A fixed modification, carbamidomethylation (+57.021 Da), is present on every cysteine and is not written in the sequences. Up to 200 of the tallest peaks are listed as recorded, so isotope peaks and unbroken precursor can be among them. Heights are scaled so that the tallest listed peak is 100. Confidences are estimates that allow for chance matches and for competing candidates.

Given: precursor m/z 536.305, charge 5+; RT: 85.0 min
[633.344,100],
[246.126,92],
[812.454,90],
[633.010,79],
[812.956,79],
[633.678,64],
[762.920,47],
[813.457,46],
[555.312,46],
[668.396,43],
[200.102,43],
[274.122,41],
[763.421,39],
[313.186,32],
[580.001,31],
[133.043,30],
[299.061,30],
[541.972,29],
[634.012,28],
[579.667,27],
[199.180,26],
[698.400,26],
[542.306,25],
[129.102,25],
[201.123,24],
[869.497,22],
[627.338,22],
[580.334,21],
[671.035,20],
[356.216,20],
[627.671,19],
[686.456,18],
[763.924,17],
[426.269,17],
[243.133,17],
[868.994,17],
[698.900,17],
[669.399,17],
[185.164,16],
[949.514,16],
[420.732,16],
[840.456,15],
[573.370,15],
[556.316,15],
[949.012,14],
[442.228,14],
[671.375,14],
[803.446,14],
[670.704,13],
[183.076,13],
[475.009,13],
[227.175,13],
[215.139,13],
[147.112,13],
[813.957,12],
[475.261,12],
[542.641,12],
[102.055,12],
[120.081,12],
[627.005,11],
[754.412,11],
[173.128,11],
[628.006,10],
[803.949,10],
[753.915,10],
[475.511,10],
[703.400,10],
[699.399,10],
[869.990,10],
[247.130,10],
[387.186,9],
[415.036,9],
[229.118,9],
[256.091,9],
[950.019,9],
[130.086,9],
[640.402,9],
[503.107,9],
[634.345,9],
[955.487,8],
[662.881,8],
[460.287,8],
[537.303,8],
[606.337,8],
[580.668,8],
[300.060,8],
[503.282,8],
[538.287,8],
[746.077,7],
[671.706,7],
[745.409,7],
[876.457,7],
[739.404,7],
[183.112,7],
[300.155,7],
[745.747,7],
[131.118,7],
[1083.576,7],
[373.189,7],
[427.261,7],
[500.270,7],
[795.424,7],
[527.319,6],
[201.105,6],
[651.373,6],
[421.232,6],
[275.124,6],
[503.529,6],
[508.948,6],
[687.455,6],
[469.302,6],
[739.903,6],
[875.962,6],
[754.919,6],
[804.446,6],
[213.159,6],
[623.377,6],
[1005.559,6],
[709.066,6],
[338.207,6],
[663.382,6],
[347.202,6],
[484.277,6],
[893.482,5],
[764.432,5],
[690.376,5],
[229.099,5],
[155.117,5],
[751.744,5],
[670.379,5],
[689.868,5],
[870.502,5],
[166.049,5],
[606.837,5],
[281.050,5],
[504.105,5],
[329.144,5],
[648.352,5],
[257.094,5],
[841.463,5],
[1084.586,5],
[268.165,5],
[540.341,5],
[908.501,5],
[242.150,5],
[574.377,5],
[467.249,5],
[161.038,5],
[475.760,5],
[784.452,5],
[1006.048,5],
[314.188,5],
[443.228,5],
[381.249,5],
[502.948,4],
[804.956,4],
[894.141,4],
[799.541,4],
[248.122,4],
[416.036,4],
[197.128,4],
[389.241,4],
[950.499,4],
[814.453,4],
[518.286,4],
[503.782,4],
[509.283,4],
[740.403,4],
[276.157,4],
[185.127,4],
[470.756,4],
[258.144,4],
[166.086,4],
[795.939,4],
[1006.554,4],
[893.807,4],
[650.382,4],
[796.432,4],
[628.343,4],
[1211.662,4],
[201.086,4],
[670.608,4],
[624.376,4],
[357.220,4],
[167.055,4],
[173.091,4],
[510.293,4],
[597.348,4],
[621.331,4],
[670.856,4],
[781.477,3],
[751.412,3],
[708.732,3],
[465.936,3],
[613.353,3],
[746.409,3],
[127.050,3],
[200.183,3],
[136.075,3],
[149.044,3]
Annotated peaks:
y1 147.112
y2 276.157
y3 389.241
y4 518.286
y6 703.400
y7 840.456
y7²⁺ 420.732
y8 955.487
y9 1083.576
y10 1211.662
y10²⁺ 606.337
y11²⁺ 662.881
y12²⁺ 698.400
y12³⁺ 465.936
y13²⁺ 762.920
y13³⁺ 508.948
y14²⁺ 812.454
y14³⁺ 541.972
y15²⁺ 868.994
y15³⁺ 579.667
y16²⁺ 949.012
y16³⁺ 633.010
y17²⁺ 1005.559
y17³⁺ 670.704
y19³⁺ 751.412
y22³⁺ 869.497
b2 200.102
b3 313.186
b4 426.269
b5 555.312
b6 668.396
b7 781.477
b16³⁺ 613.353
y1-H2O 129.102
y1-NH3 130.086
y2-H2O 258.144
y4-H2O 500.270
y13-H2O²⁺ 753.915
y13-NH3²⁺ 754.412
y14-H2O²⁺ 803.446
b2-NH3 183.076
b5-NH3 538.287
b6-H2O 650.382
b6-NH3 651.373
a5 527.319
a6 640.402
internal EA-CO 173.091
internal AL 185.127
internal IV-CO 185.164
internal II-CO 199.180
internal EA 201.086
internal VE-CO 201.123
internal IV 213.159
internal IE-CO 215.139
internal II 227.175
internal VE 229.118
internal QI 242.150
internal IE 243.133
internal LC-CO 246.126
internal LC 274.122
internal VEA 300.155
internal IIE-H2O 338.207
internal IIE 356.216
internal CIV 373.189
internal IIEL 469.302
internal QIIE 484.277
internal KKDH 509.283
imm. E 102.055
imm. C(cam) 133.043
internal II-CO+i 200.183
b2+i 201.105
internal LC-CO+i 247.130
internal LC+i 275.124
b3+i 314.188
internal IIE+i 357.220
y7²⁺+i 421.232
y14³⁺+i 542.306
y14³⁺+2i 542.641
b5+i 556.316
y15³⁺+i 580.001
y15³⁺+2i 580.334
y15³⁺+3i 580.668
y10²⁺+i 606.837
y16³⁺+i 633.344
y16³⁺+2i 633.678
y16³⁺+3i 634.012
y11²⁺+i 663.382
b6+i 669.399
y17³⁺+i 671.035
y17³⁺+2i 671.375
y17³⁺+3i 671.706
y12²⁺+i 698.900
y12²⁺+2i 699.399
y19³⁺+i 751.744
y13-NH3²⁺+i 754.919
y13²⁺+i 763.421
y13²⁺+2i 763.924
y13²⁺+3i 764.432
y14-H2O²⁺+i 803.949
y14-H2O²⁺+2i 804.446
y14²⁺+i 812.956
y14²⁺+2i 813.457
y14²⁺+3i 813.957
y7+i 841.463
y16²⁺+i 949.514
y16²⁺+2i 950.019
y9+i 1084.586
Match: AQIIELLCIVEALKKDHGKELEK, 0.99
Monoisotopic mass: 2676.4884 Da
Share of listed intensity explained: 75%
Source protein: CD2-associated protein (CD2AP, Q9Y5K6)
Protein positions: 588-610
Taxon: Homo sapiens
Measured neutral mass: 2676.489 Da
Residues the ladder does not order: G18-K19

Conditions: The origin of the sample is Homo sapiens. The sample: extract: whole proteome; method: triplex SILAC (light/medium/heavy), basic reversed-phase fractionation, Q Exactive; silac mix: light lenalidomide 1 uM, medium lenalidomide 10 uM, heavy DMSO; fraction: 08. Digestion: trypsin. MS2 fragmentation method: HCD.